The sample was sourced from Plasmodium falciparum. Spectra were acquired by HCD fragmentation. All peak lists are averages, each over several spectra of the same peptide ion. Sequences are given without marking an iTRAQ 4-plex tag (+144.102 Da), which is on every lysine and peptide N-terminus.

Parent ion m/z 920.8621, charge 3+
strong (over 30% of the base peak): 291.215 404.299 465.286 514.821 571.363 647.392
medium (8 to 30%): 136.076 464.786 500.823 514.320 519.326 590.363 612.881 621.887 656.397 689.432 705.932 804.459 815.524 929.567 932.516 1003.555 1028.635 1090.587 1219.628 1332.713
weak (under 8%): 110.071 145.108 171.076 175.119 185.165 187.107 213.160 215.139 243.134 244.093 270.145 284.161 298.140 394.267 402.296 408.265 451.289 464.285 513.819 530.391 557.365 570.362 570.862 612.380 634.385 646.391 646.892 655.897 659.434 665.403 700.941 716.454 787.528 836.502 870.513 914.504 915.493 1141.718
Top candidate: KIEGVNVLTSVIESAQDVADLK [99%]
Elemental formula: C113[13C]9H210N29[15N]3O39
Monoisotopic mass: 2759.5646 Da
Matched intensity: 79%
Bond coverage: 20 of 21
Protein's organism: Plasmodium falciparum
Peak annotations:
  145.108 intact tag
  185.165 internal VL-CO
  187.107 internal SV
  213.160 internal VL
  215.139 internal LT
  243.134 internal IE
  244.093 internal QD
  291.215 y1
  404.299 y2
  408.265 b5(2+)
  465.286 b6(2+)
  514.821 b7(2+)
  519.326 y3
  530.391 b2
  571.363 b8(2+)
  590.363 y4
  612.881 b9-H2O(2+)
  621.887 b9(2+)
  656.397 b10-H2O(2+)
  659.434 b3
  665.403 b10(2+)
  689.432 y5
  705.932 b11-H2O(2+)
  716.454 b4
  787.528 a5
  804.459 y6
  815.524 b5
  870.513 b14-H2O(2+)
  914.504 y7-H2O
  915.493 y7-NH3
  929.567 b6
  932.516 y7
  1003.555 y8
  1028.635 b7
  1090.587 y9
  1141.718 b8
  1219.628 y10
  1332.713 y11